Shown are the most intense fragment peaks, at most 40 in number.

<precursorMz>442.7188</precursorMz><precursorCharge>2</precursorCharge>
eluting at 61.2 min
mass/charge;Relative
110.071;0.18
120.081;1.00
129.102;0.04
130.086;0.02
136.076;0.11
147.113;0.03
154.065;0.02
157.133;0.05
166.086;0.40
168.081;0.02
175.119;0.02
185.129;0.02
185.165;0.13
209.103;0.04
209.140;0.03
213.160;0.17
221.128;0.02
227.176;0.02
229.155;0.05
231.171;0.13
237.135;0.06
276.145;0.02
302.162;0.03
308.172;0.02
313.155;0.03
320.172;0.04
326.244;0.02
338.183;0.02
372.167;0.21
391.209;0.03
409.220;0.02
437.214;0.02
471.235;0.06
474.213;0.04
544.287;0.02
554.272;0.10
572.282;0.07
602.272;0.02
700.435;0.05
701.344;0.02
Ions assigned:
166.086  y1
313.155  y2
372.167  b3
471.235  b4
572.282  b5
554.272  b5-H2O
701.344  b6-H2O
544.287  a5
209.103  int(AH)
209.140  int(HV-CO)
237.135  int(HV)
308.172  int(AHV)
320.172  int(HVT-H2O)
338.183  int(HVT)
409.220  int(AHVT)
110.071  imm. H
120.081  imm. F
136.076  imm. Y
Candidate: YAHVTFF - probable
Molecular formula: C45H57N9O10 | Precursor error: +0.2 ppm | Explained intensity: 72% | Bonds covered: 4 of 6 | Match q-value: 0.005 | Protein: 2,3-bisphosphoglycerate-independent phosphoglycerate mutase (gpmI, A0A857DNW6) | Taxon: Dehalobacter restrictus | Peptide ends: one end was not made by the enzyme | Order not shown by the fragments: Y1-H3

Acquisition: Digestion was done with trypsin. The spectra come from Orbitrap Exploris 480, and fragmentation was by HCD.